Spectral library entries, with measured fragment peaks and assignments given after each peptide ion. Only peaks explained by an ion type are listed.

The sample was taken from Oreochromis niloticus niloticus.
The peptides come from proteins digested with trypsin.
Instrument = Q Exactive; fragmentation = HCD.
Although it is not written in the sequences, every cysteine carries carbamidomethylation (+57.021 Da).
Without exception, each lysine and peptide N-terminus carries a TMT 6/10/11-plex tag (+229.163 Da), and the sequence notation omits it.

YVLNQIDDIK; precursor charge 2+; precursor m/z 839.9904
101.07 / 3 [immonium Q]
136.08 / 12 [immonium Y]
230.17 / 100 [tag ion]
243.11 / 4 [int. NQ]
356.19 / 3 [int. LNQ]
365.24 / 22 [a1]
376.28 / 50 [y1]
393.23 / 51 [b1]
464.31 / 12 [a2]
489.36 / 59 [y2]
492.30 / 36 [b2]
577.39 / 3 [a3]
604.39 / 24 [y3]
719.42 / 21 [b4]
819.49 / 4 [a5]
830.99 / 2 [prec-H2O 2+]
831.48 / 11 [prec-NH3 2+]
832.49 / 9 [y5]
847.49 / 13 [b5]
943.54 / 3 [b6-NH3]
960.56 / 9 [b6]
1074.60 / 10 [y7]
1075.60 / 13 [b7]
1173.61 / 2 [b8-NH3]
1187.68 / 9 [y8]
1190.62 / 16 [b8]
1286.76 / 6 [y9]
1303.72 / 3 [b9]
Certainty: 99%

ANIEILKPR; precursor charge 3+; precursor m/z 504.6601
102.06 / 12 [immonium E]
112.09 / 7 [immonium R-NH3]
158.09 / 4 [y1-NH3]
175.12 / 15 [y1]
230.17 / 100 [tag ion]
255.14 / 16 [y2-NH3]
272.17 / 13 [y2]
273.21 / 6 [a1]
301.21 / 7 [b1]
415.25 / 18 [b2]
428.30 / 17 [y5 2+]
500.34 / 6 [a3]
528.33 / 13 [b3]
606.39 / 7 [y8 2+]
620.90 / 19 [b7 2+]
657.38 / 28 [b4]
742.52 / 4 [y4]
770.46 / 8 [b5]
855.60 / 4 [y5]
984.64 / 5 [y6]
Certainty: 99%